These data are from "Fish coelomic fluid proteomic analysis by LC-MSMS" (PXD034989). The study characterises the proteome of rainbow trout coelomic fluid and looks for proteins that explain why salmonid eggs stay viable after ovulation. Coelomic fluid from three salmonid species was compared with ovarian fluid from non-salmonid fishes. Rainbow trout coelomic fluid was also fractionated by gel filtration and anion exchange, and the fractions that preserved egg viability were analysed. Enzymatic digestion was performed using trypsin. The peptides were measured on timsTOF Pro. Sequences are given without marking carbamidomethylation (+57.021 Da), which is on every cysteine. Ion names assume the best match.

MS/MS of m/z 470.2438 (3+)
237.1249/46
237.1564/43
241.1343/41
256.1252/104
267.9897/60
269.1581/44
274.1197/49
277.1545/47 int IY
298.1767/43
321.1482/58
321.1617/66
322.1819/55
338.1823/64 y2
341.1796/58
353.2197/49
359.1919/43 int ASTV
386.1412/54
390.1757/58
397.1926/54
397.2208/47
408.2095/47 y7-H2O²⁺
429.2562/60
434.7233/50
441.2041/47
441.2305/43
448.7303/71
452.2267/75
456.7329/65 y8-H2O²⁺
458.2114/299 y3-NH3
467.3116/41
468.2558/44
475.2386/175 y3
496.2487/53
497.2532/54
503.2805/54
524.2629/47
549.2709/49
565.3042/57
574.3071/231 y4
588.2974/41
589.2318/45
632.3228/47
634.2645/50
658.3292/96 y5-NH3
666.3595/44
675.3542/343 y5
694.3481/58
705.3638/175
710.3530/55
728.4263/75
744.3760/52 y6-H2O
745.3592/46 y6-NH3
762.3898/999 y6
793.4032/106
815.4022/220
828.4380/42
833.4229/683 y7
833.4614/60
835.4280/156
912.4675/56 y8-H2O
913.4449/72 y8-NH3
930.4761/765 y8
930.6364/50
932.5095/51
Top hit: TIYTPASTVHYR (prob. 99%)
Calculated mass: 1407.7147 Da
Matched intensity: 58%
Backbone bonds with an ion: 7 of 11
Precursor neutral mass: 1407.710 Da